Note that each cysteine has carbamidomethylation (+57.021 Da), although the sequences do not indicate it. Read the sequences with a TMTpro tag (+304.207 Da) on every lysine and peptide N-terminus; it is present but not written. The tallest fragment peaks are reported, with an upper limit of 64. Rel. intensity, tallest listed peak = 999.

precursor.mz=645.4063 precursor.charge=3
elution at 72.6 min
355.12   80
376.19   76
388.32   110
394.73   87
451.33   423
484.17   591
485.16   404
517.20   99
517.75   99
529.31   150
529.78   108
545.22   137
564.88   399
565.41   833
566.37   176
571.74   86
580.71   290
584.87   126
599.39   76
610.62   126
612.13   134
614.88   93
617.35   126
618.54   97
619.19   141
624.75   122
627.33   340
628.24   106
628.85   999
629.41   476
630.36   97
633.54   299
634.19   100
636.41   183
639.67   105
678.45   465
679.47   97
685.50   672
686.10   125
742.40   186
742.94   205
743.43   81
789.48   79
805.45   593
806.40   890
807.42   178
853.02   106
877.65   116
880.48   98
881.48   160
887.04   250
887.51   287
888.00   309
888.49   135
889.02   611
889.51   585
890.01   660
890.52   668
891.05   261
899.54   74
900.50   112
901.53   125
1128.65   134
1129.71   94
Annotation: 628.85 = b8++, 806.40 = y4, 565.41 = y2, 685.50 = b9++, 678.45 = y3, 451.33 = y1, 564.88 = b7++, 742.94 = b10++, 807.42 = y4 isotope, 566.37 = y2 isotope, 529.31 = b6++, 1128.65 = b7, 877.65 = y5, 639.67 = precursor-H2O+++, 679.47 = y3 isotope, 1129.71 = b7 isotope, 789.48 = y4-NH3
Possible peptides:
1. RLELQLAQLNK, probability 99%
Modifications: only the fixed ones
Bond coverage: 5 of 10
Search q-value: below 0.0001
Order taken from the database: R1-L6

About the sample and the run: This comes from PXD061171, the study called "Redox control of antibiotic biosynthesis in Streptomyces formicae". Sample: Streptomyces formicae. Conditions of this sample: material: whole-cell biomass; medium: SFM agar; time: 5 days growth. The digestion used trypsin. The instrument in this experiment was Orbitrap Eclipse; ions were fragmented by CID. Low-resolution MS/MS; allow 0.5 m/z on fragment masses.